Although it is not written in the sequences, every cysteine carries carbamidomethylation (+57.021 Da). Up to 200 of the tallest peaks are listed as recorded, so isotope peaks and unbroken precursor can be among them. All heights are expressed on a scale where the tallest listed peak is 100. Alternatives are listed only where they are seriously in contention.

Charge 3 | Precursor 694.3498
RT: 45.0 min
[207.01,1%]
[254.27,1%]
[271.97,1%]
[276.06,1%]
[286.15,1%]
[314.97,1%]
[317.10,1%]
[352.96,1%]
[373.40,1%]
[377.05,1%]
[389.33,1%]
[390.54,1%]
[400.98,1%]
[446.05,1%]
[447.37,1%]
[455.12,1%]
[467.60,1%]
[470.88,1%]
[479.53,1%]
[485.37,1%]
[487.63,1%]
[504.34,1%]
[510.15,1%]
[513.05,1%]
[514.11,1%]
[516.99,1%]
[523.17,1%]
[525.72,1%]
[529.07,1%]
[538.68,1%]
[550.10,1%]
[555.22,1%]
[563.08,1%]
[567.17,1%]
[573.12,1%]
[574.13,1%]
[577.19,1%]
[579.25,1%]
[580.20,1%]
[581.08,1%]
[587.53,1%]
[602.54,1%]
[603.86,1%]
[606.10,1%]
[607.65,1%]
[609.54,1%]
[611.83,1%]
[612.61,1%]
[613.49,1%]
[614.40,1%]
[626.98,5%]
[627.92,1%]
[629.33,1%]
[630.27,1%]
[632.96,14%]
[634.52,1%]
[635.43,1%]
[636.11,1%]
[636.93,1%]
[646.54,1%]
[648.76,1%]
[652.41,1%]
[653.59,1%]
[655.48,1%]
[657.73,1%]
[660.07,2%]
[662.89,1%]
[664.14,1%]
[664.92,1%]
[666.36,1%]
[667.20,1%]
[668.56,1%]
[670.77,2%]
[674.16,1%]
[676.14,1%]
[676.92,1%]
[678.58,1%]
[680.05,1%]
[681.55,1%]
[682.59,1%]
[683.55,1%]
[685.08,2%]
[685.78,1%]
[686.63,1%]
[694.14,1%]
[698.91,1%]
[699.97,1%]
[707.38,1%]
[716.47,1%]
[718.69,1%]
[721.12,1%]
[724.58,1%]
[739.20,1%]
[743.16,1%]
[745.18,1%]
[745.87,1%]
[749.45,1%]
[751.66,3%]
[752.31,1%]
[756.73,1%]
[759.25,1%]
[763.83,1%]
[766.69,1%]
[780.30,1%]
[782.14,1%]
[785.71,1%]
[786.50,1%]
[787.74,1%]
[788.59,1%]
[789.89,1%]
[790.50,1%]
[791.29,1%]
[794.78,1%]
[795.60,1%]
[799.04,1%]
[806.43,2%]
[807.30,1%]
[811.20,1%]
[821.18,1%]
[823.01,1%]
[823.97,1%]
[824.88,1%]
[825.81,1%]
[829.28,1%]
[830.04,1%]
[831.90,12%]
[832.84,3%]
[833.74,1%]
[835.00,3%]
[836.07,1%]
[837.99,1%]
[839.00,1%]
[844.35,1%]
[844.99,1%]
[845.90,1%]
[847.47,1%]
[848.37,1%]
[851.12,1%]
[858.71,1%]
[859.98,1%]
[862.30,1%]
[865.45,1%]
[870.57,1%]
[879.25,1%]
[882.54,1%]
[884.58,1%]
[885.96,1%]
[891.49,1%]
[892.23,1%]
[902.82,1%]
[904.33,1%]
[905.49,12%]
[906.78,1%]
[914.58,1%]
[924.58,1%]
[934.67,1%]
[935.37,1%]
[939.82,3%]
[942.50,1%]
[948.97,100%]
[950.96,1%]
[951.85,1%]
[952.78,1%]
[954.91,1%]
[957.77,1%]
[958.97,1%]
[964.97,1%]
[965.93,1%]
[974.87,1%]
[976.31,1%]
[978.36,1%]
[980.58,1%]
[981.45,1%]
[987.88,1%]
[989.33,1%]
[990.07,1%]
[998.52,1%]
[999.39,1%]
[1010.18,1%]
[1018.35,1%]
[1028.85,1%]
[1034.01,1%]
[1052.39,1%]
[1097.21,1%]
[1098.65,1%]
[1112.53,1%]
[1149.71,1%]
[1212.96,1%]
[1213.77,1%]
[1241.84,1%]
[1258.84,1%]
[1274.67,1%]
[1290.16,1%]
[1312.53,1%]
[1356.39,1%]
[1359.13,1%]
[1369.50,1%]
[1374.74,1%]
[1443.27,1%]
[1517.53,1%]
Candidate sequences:
* AISFCDETEAALLRDIEK (probable, 90%)
Formula: C89H145N23O32S
Precursor error: +6.2 ppm
Bond coverage: 4 of 17
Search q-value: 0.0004
Protein match: ATP-dependent RNA helicase CshA (C8U37_11537, A0A2T5IGJ4)
Observed mass: 2080.028 Da
Assigned peaks:
751.66	y13^2
831.90	y14^2
905.49	y15^2
948.97	y16^2
632.96	y16^3
626.98	y16-H2O^3

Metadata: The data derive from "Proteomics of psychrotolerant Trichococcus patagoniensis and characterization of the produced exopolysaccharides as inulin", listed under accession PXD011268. Sample organism: Trichococcus patagoniensis. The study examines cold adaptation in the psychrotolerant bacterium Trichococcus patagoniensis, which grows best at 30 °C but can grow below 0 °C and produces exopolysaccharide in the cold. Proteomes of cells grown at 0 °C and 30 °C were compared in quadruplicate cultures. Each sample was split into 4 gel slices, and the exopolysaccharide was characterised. Sample details: strain: DSM 18806T; material: cells; treatment: growth at 0 °C; extract: French press lysate, in-gel tryptic digest; fraction: gel slice b. Enzyme: trypsin. MS instrument: LTQ Orbitrap | fragmentation: CID. Fragment masses are of low resolution, good to about 0.5 m/z.